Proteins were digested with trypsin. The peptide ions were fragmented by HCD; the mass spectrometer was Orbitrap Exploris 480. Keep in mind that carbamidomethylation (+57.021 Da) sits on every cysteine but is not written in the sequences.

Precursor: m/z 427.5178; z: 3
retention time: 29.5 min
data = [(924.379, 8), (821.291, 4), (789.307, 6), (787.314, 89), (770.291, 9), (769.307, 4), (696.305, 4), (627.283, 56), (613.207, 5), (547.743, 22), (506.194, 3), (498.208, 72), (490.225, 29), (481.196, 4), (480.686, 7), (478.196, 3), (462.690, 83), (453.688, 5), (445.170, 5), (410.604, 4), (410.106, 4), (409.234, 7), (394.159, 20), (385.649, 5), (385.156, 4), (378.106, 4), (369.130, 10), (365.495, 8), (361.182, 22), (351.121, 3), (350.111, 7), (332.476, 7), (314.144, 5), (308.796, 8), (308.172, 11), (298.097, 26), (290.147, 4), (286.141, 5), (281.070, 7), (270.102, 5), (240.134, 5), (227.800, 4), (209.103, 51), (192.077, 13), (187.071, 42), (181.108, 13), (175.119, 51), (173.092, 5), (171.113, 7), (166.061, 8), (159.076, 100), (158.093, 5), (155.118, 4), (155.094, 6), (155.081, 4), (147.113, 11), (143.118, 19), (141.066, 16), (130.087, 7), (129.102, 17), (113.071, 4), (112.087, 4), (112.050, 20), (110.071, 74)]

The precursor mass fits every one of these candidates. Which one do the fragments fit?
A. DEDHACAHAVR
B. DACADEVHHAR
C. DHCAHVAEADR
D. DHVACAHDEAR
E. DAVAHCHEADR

E
Per candidate, the matched b and y ions number 1 for A, 3 for B, 4 for C, 5 for D and 14 for E.

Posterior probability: 99%
Identified fragments:
a2	159.076
y6	787.314
y7^2	462.690
Imm-H	110.071
y8^2	498.208
y5	627.283
y1	175.119
int(AH)	209.103
b2	187.071
y4	490.225
int(HC)	298.097
y3	361.182
y9^2	547.743
y6^2	394.159
int(AV-CO)	143.118
int(AH-CO)	181.108
int(VAH)	308.172
int(AHC)	369.130
y6-NH3	770.291
y7	924.379
y9^3	365.495
int(AV)	171.113
y8^3	332.476
b3	286.141
y7-H2O^2	453.688
y6-NH3^2	385.649
int(HC-CO)	270.102
y5^2	314.144
y1-NH3	158.093
Imm-R-NH3	112.087
y2	290.147
y6-H2O^2	385.156
y6-H2O	769.307
int(AHCH)	506.194